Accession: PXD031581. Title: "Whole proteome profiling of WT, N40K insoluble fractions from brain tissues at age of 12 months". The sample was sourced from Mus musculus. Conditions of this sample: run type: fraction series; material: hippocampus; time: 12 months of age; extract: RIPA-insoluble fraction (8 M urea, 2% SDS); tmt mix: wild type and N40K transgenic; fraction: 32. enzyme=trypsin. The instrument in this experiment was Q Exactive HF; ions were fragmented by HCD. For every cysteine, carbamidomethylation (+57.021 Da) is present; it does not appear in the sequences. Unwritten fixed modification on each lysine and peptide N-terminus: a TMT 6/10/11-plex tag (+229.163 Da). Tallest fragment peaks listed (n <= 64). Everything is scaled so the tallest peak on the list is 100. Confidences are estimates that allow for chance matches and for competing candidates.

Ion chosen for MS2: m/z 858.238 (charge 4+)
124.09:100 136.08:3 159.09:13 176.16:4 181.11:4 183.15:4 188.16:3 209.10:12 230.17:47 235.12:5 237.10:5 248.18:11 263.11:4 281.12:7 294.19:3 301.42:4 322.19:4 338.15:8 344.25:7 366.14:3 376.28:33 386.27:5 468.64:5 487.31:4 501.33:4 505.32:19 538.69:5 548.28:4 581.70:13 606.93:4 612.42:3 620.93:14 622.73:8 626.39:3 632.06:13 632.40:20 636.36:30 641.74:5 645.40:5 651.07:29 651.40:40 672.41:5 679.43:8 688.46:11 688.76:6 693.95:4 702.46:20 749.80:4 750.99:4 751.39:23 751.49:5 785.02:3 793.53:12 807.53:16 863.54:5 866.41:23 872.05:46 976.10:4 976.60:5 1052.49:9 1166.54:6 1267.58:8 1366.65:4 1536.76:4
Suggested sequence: RGILTLKYPIEHGIITNWDDMEK - 99%
Elemental formula: C148[13C]12H256N35[15N]3O42S
Calculated mass: 3428.9099 Da
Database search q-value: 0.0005
Peak assignments: 230.17: cleaved tag | 872.05: b11^2 | 376.28: y1 | 636.36: y3 | 866.41: y5 | 751.39: y4 | 702.46: b8^2 | 505.32: y2 | 807.53: b10^2 | 620.93: b7^2 | 581.70: b11^3 | 159.09: immonium W | 1052.49: y6 | 1267.58: y8 | 1166.54: y7 | 863.54: b11-17^2 | 386.27: b1 | 538.69: b10^3 | 468.64: b8^3 | 751.49: b9^2 M+1 | 693.95: b8-17^2 | 750.99: b9^2 | 487.31: y2-18 | 136.08: immonium Y | 612.42: b7-17^2